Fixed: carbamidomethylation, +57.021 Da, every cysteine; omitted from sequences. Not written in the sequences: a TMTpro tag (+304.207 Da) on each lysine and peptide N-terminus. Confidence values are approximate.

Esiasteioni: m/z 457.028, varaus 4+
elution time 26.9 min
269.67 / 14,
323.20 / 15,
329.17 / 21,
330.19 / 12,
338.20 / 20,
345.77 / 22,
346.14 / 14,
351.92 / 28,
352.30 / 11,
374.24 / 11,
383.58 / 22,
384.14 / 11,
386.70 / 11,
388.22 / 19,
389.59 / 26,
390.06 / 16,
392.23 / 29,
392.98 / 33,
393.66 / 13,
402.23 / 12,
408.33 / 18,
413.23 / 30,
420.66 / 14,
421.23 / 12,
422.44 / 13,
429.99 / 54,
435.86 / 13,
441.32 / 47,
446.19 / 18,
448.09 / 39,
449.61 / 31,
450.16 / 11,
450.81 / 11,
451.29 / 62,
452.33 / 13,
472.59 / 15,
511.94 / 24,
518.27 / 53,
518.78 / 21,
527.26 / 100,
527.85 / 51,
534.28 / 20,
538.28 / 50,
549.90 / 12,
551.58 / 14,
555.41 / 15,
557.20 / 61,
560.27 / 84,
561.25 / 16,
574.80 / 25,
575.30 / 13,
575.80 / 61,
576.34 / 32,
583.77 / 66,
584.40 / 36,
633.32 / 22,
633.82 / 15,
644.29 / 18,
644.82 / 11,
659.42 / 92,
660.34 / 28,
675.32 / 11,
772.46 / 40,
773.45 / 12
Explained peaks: 451.29 [y1], 538.28 [y2], 675.32 [y3], 527.26 [y6++], 583.77 [y7++], 633.32 [y8++], 392.23 [b1], 560.27 [b3], 659.42 [b4], 772.46 [b5], 386.70 [b5++], 511.94 [b7++], 575.80 [b8++], 644.29 [b9++], 429.99 [b9+++], 452.33 [y1 M+1], 561.25 [b3 M+1], 660.34 [b4 M+1], 773.45 [b5 M+1]
Match: SPAVLHLQHSK
Probability: 99%
Modifications: only the fixed ones | Calculated monoisotopic mass: 1824.0867 Da | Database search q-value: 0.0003 | Measured neutral mass: 1824.083 Da

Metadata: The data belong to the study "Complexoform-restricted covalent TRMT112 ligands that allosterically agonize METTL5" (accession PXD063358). Sampled organism(s): Homo sapiens. Ramos cells treated with competitors (50 µM, 3 h) then alkyne probes (10 µM, 1 h); lysate click-conjugated to biotin-azide, streptavidin-enriched, on-bead trypsin digest, TMT labelled, fractionated; C18 nanoLC, Orbitrap MS3-based TMT quantification. The proteins had been digested by trypsin. The spectra were recorded with CID fragmentation. Fragment m/z values are accurate only to about 0.5.